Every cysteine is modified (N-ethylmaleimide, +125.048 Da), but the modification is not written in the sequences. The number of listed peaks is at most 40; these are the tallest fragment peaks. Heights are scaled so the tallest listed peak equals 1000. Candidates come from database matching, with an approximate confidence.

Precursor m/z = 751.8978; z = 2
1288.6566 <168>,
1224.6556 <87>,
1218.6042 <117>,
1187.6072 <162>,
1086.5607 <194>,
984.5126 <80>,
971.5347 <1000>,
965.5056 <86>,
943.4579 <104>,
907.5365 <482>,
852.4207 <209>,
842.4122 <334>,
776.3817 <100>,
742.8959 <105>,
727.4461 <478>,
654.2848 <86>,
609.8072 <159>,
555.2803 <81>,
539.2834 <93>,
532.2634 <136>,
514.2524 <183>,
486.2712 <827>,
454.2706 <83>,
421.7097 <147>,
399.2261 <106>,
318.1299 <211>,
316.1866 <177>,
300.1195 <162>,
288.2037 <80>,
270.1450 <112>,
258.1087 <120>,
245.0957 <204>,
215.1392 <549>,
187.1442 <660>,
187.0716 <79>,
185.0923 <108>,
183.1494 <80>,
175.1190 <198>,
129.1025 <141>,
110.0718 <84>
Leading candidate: TLTTDPM[+15.9949]PTQILR (0.99)
Molecular formula: C64H111N17O22S
Theoretical neutral mass: 1501.7810 Da
Precursor error: +0.0 ppm
Share of listed intensity explained: 73%
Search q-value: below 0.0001
Protein match: LP18708p (nocte, Q9W2U7)
Order not fixed by the main ion series: T1-L2, P6-M7, P8-I11
Peak annotations: 175.1190 [y1+]; 187.1442 [a2+]; 215.1392 [b2+]; 245.0957 [internal-PM[+15.9949]]; 288.2037 [y2+]; 300.1195 [internal-TTD-H2O]; 316.1866 [b3+]; 318.1299 [internal-TTD]; 399.2261 [b4-H2O+]; 454.2706 [y8-CH4SO++]; 486.2712 [y8++]; 514.2524 [b5-H2O+]; 532.2634 [b5+]; 727.4461 [y6+]; 742.8959 [parent-H2O++]; 907.5365 [y8-CH4SO+]; 971.5347 [y8+]; 1086.5607 [y9+]; 1187.6072 [y10+]; 1224.6556 [y11-CH4SO+]; 1288.6566 [y11+]

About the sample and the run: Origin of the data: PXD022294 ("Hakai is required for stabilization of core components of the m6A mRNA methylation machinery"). Sample: Drosophila melanogaster. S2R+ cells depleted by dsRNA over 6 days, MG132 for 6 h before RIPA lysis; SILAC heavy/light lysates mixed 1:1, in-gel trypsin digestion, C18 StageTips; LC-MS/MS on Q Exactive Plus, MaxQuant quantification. The sample: strain: S2R+; material: cells; genotype: control knockdown (lacZ dsRNA). Protease for the digest: trypsin. Peptides were fragmented with HCD and the spectra were recorded on Q Exactive Plus.